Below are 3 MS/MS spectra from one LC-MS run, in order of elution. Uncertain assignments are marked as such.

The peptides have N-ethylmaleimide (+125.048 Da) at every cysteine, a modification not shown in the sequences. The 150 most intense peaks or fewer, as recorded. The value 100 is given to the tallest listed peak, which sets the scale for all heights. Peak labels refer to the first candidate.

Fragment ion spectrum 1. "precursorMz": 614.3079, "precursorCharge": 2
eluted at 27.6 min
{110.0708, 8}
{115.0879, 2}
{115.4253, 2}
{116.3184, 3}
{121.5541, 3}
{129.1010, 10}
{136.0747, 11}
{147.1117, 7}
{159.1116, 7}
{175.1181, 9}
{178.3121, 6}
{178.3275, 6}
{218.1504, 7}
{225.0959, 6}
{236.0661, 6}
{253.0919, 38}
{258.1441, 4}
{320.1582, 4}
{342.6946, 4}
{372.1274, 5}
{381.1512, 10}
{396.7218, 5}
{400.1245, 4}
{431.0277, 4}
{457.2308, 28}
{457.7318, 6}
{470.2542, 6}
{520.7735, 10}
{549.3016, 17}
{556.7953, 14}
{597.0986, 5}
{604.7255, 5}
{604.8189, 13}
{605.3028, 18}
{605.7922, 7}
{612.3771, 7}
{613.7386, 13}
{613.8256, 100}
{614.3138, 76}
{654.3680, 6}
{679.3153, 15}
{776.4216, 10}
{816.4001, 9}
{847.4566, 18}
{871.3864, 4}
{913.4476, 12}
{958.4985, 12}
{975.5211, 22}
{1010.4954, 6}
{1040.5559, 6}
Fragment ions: 147.11: y1 | 218.15: y2 | 549.30: y5 | 776.42: y7 | 847.46: y8 | 975.52: y9 | 556.80: y10^2+ | 253.09: b2 | 381.15: b3 | 679.32: b6 | 129.10: y1-H2O | 958.50: y9-NH3 | 225.10: a2 | 605.30: parent-H2O^2+ | 605.79: parent-NH3^2+ | 110.07: imm H | 136.07: imm Y
Match: DHQANLPAYAK - 99%
Share of listed intensity explained: 37%
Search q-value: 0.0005
Order not fixed by the main ion series: N5-L6, P7-Y9

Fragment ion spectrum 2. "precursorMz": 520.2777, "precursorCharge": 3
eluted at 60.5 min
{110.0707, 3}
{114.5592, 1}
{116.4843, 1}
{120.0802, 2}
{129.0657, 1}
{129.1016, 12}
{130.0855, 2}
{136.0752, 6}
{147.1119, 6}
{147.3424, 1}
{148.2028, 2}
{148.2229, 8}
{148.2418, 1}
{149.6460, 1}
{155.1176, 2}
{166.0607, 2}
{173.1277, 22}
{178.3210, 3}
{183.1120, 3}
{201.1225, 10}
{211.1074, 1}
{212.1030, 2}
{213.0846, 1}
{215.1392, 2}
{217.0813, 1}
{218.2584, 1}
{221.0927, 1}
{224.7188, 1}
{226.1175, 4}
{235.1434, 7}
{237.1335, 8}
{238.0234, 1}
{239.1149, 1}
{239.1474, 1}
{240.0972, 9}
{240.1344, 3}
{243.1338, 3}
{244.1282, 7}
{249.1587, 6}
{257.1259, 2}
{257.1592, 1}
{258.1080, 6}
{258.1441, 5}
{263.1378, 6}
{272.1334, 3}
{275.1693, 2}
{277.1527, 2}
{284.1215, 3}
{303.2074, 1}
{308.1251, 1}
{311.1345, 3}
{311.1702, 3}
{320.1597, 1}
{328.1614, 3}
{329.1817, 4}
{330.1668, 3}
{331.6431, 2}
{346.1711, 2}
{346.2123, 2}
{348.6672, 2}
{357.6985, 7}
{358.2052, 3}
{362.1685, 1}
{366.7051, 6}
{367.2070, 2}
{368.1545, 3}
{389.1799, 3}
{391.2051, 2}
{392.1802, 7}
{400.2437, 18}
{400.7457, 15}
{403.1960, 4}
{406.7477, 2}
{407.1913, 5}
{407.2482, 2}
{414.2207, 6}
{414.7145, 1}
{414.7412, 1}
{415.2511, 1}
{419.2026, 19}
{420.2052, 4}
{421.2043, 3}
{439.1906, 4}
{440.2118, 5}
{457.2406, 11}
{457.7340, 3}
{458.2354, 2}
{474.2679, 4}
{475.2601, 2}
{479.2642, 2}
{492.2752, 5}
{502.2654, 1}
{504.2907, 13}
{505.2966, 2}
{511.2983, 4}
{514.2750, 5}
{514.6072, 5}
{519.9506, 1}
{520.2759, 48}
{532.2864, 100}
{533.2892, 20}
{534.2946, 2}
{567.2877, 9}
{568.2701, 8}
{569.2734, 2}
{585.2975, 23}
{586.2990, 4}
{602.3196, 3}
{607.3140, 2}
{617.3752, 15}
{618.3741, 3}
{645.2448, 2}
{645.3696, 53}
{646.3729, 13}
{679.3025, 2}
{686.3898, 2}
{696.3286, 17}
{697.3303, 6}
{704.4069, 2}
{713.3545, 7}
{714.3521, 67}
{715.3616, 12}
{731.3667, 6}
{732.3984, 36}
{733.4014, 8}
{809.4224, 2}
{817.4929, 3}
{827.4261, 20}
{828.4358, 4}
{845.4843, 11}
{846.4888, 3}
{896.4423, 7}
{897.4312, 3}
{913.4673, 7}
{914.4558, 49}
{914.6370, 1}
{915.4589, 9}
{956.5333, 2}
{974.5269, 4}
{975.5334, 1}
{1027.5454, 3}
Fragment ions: none made
Match: not identified

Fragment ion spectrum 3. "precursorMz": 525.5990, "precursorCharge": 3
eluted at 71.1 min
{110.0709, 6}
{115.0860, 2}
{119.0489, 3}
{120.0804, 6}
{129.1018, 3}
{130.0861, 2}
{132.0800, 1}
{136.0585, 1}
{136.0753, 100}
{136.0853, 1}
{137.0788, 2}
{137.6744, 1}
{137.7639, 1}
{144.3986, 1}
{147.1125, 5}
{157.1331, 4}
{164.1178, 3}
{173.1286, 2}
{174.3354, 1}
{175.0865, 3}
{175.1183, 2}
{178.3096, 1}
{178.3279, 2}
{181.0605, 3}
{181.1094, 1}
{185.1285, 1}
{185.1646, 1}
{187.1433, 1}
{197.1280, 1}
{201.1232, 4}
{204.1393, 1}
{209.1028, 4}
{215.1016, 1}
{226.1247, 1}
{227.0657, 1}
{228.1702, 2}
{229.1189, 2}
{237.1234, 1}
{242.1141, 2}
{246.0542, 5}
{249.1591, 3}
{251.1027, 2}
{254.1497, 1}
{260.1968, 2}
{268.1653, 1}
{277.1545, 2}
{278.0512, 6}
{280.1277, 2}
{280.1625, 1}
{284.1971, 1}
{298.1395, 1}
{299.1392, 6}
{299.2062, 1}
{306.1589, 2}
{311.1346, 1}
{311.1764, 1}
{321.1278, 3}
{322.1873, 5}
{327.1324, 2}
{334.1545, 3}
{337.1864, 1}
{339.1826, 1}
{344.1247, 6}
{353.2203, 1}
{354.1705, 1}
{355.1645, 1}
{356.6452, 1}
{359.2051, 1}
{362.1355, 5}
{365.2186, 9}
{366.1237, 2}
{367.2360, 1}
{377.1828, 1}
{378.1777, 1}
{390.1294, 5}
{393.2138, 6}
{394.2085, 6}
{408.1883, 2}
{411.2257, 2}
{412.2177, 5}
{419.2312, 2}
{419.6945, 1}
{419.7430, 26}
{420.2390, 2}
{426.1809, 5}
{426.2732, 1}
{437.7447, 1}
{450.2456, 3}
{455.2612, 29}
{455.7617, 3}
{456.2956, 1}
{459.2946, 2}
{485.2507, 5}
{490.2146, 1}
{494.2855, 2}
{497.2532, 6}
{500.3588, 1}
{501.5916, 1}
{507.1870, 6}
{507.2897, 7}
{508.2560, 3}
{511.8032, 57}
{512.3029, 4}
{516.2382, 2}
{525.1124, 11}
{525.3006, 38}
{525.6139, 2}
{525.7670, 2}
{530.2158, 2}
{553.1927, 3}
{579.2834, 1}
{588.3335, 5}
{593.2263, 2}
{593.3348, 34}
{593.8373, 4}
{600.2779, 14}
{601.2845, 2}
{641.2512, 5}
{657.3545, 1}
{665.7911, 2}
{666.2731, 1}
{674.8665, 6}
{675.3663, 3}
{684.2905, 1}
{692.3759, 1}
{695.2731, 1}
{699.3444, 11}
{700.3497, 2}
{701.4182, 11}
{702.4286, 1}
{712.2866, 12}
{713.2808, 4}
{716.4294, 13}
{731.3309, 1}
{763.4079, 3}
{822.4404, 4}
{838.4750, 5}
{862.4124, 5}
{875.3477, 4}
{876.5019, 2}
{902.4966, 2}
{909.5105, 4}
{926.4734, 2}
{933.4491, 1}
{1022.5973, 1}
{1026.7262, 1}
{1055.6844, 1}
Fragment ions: 147.11: y1 | 260.20: y2 | 459.29: y4 | 588.33: y5 | 701.42: y6 | 838.48: y7 | 419.74: y7^2+ | 909.51: y8 | 455.26: y8^2+ | 1022.60: y9 | 511.80: y9^2+ | 593.33: y10^2+ | 674.87: y11^2+ | 450.25: y11^3+ | 227.07: b2 | 390.13: b3 | 553.19: b4 | 666.27: b5 | 129.10: y1-H2O | 130.09: y1-NH3 | 411.23: y7-NH3^2+ | 362.14: a3 | 157.13: int. LA-CO | 181.11: int. AH-CO | 185.13: int. LA | 209.10: int. AH | 249.16: int. YL-CO | 277.15: int. YL | 299.14: int. YY-CO | 322.19: int. LAH | 327.13: int. YY | 485.25: int. YLAH | 110.07: imm H | 136.08: imm Y | 137.08: imm Y iso1 | 455.76: y8^2+ iso1 | 512.30: y9^2+ iso1 | 593.84: y10^2+ iso1 | 675.37: y11^2+ iso1
Match: [-18.0106]-EDYYLAHLEQALK - 75%

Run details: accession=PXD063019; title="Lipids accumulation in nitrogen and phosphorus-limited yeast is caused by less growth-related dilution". The study covers Yarrowia lipolytica and Rhodotorula toruloides. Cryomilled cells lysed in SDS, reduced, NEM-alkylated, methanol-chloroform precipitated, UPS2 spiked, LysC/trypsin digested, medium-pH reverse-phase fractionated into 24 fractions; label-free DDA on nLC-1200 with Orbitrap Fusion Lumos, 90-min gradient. Sample details: strain: IFO0880; material: cells; method: label-free data-dependent acquisition, Orbitrap Fusion Lumos. Proteolysis: trypsin. The fragmentation method was HCD.